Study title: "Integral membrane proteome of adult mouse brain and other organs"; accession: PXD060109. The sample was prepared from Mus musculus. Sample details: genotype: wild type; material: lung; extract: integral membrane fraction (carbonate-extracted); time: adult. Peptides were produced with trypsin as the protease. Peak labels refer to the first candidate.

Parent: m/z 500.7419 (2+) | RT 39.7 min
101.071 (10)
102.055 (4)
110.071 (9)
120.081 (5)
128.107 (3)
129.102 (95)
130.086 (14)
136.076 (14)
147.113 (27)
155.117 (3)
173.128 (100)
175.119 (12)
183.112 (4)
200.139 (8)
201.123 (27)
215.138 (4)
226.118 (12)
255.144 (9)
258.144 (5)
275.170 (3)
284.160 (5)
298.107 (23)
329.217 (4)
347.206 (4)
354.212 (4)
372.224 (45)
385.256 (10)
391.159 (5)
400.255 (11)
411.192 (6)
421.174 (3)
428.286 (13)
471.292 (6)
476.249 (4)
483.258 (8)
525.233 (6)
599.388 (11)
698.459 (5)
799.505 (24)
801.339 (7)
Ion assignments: 102.055: Imm-E, 120.081: Imm-F, 129.102: y1-H2O, 130.086: y1-NH3, 147.113: y1, 183.112: b2-NH3, 200.139: b2, 298.107: y2, 347.206: b3, 411.192: y3, 476.249: b4, 525.233: y4, 801.339: y6
Peptide: AKFENLC(+47.98)K [high]
Modified residues: trioxidation on C7
Formula: C42H69N11O15S
Monoisotopic mass: 999.4695 Da
Share of listed intensity explained: 36%
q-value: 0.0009
Measured neutral mass: 999.469 Da